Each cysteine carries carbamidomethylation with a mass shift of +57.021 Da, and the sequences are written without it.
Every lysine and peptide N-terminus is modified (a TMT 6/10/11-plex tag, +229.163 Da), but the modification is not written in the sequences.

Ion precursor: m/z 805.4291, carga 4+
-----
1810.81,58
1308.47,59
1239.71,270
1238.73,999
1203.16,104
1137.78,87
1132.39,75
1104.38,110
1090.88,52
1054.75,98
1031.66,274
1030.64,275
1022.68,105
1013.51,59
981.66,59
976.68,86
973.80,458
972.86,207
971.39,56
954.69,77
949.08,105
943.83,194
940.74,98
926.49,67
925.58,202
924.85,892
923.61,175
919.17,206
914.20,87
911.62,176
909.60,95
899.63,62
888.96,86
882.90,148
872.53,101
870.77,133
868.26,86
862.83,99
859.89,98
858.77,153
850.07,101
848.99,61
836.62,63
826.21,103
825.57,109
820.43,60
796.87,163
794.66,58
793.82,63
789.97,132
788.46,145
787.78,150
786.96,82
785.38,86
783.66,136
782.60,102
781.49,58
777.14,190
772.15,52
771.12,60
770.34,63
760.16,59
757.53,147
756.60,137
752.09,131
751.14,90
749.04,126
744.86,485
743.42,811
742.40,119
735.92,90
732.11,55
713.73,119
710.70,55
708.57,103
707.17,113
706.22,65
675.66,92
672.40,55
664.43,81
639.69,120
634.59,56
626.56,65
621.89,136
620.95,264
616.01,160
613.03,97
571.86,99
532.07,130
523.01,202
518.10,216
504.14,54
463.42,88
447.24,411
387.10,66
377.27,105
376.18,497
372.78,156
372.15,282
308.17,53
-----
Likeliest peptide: EYVRPGLPVTFIDEVDSEEAPQAAK
Estimated confidence: 0.99
Modified residues: only the fixed ones
Chemical formula: C139[13C]8H230N32[15N]2O46
Theoretical neutral mass: 3217.6913 Da
Precursor error: -1.2 ppm
Cleavages seen: 11 of 24
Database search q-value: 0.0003
Source protein: Taperin (TPRN, Q4KMQ1)
Position in protein: 447-471
Precursor neutral mass: 3217.687 Da
Labelled peaks: 372.15 y5++, 376.18 y1, 377.27 y1 iso1, 447.24 y2, 504.14 b2-H2O, 518.10 y3, 523.01 b7++, 620.95 b9++, 743.42 y5, 744.86 b11++, 752.09 y12++, 850.07 b13-H2O++, 858.77 b13++, 923.61 b14++, 972.86 b15++, 1030.64 b16++ or y17-H2O++, 1203.16 b19++, 1238.73 b20++

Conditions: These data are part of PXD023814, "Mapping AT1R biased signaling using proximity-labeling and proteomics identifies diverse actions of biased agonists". In terms of species, the sample is from Homo sapiens. Sample details: material: cells (streptavidin-enriched proximity-labeled proteins); genotype: doxycycline-inducible AT1R-APEX overexpression; extract: biotin-streptavidin enrichment; method: TMT multiplexed labeling, Orbitrap. Digestion protease: trypsin. The technique used to fragment the peptides was CID. The fragment scans are low resolution (about ±0.5 m/z).